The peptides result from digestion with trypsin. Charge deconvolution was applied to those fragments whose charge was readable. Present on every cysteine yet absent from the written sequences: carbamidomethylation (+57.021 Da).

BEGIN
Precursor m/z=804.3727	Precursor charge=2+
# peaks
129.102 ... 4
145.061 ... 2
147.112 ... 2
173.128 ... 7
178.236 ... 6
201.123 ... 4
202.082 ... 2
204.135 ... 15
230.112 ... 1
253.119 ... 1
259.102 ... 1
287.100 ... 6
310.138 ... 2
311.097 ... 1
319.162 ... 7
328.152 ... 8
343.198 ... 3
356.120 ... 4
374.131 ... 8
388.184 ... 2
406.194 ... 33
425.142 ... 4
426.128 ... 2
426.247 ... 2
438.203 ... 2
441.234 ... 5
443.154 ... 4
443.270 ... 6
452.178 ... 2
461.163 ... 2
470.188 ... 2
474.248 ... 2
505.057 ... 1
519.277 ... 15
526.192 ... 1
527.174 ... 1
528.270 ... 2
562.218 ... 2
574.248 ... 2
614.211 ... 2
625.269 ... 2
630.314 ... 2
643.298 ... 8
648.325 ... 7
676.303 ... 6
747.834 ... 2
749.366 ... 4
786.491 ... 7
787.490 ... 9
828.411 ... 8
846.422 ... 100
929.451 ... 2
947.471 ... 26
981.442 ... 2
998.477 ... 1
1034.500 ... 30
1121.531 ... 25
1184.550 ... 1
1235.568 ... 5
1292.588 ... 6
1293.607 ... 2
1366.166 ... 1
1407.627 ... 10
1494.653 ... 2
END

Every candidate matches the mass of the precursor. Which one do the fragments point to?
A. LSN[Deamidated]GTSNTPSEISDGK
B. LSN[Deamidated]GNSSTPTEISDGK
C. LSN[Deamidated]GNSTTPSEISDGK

Answer: B (LSN[Deamidated]GNSSTPTEISDGK).

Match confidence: near certain, 99%
Assigned peaks:
y1: 147.112
y2: 204.135
y3: 319.162
y4: 406.194
y5: 519.277
y6: 648.325
y7: 749.366
y8: 846.422
y9: 947.471
y10: 1034.500
y11: 1121.531
y12: 1235.568
y13: 1292.588
y14: 1407.627
y15: 1494.653
y15 2+: 747.834
b2: 201.123
b6: 574.248
y1-H2O: 129.102
y4-H2O: 388.184
y6-H2O: 630.314
y8-H2O: 828.411
y9-H2O: 929.451
b5-NH3: 470.188
b12-H2O: 1184.550
a2: 173.128
internal NS: 202.082
internal GNS: 259.102
internal N[Deamidated]GN: 287.100
internal PTE-H2O: 310.138
internal PTE: 328.152
internal SN[Deamidated]GN: 374.131
internal PTEI: 441.234
internal PTEIS: 528.270
internal PTEISD: 643.298